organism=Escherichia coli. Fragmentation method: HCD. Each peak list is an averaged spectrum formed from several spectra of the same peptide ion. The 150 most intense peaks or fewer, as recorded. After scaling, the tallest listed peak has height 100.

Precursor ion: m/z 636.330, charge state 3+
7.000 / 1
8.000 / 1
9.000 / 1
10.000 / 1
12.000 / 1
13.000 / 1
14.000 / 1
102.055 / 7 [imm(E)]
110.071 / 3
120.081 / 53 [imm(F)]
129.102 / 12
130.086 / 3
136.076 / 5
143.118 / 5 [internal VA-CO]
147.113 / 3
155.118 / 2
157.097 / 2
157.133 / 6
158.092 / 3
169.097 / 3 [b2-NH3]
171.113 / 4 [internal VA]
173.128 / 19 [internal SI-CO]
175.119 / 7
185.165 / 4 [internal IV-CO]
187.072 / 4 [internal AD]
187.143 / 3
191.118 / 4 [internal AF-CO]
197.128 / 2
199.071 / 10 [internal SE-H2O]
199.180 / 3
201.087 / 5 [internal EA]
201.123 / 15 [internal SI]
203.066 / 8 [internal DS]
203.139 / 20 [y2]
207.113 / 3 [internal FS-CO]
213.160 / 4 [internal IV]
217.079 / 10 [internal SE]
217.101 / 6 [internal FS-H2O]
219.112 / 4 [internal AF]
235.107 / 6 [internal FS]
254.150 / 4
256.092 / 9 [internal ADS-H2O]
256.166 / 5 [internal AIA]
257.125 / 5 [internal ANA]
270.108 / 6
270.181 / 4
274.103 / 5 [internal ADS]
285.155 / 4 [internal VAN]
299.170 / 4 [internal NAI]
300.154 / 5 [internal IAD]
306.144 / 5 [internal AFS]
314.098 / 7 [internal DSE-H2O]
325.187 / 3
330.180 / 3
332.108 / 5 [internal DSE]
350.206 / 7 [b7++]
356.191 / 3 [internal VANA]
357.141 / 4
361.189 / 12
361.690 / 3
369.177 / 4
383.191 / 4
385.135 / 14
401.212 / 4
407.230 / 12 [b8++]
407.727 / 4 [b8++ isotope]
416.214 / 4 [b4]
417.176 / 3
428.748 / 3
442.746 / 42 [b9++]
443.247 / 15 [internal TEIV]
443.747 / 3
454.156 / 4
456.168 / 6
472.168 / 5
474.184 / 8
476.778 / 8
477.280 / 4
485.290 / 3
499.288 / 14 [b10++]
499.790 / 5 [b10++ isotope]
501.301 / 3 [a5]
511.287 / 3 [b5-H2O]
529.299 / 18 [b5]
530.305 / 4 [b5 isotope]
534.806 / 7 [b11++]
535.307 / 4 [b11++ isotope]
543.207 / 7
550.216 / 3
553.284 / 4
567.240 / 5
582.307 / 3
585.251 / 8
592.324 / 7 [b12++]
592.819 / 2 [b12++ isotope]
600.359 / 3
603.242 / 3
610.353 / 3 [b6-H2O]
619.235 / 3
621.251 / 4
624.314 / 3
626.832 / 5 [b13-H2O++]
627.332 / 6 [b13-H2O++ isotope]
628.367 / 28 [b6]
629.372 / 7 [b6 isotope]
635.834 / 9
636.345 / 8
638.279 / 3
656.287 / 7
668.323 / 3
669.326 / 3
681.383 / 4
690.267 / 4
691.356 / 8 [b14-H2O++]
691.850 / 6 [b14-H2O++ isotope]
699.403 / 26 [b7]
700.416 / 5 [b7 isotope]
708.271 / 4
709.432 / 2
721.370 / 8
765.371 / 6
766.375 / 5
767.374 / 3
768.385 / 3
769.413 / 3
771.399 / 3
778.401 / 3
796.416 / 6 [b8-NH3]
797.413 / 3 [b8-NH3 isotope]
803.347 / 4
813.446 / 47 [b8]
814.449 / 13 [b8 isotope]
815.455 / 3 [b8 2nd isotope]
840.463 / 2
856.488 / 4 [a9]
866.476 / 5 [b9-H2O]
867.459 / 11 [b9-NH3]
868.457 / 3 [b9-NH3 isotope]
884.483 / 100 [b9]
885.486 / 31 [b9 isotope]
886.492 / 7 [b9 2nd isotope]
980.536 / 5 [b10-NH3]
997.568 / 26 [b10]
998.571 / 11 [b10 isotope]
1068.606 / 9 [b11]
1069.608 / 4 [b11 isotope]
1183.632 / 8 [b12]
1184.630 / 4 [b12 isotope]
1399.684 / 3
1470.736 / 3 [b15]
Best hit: KGTEIVANAIADSEAFSIA
Chance of being right: 99%
Theoretical neutral mass: 1905.9684 Da